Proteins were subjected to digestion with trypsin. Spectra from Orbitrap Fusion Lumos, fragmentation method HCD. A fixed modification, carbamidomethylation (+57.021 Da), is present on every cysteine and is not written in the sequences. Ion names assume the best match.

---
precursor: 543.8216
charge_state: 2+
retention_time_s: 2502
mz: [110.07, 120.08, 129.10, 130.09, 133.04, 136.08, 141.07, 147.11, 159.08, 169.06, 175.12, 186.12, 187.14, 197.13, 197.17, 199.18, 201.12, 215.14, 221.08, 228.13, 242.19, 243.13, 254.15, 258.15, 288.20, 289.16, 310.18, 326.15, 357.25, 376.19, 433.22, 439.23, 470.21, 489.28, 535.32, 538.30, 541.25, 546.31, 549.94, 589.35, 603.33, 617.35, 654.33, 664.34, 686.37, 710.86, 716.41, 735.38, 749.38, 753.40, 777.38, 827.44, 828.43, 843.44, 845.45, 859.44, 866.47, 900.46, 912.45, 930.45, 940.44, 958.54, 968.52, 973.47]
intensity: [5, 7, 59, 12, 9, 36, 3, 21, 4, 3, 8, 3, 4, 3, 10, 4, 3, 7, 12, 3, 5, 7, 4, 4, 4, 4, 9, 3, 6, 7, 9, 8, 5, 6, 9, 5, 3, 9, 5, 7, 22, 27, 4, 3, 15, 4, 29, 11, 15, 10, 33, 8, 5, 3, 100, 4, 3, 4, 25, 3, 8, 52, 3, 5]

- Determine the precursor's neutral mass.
  1085.629 Da, which is the difference m/z − 1.00728 multiplied by 2.

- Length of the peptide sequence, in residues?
  Number of residues: 9.

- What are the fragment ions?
  - 175.12: y1 +R
- 289.16: y2 +N
- 376.19: y3 +S
- 489.28: y4 +L
- 603.33: y5 +N
- 716.41: y6 +I
- 845.45: y7 +E
- 958.54: y8 +I
- 242.19: b2 +KI
- 827.44: y7-H2O
- 828.43: y7-NH3

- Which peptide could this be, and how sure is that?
  KIEINLSNR
Match probability: 99%
Likely co-fragmented peptide: RFEIACYK (2+), giving y1 147.11, y2 310.18, b3 433.22, y3 470.21, y4 541.25, b4 546.31, b5 617.35, y5 654.33, b6 777.38, y7 930.45, b7 940.44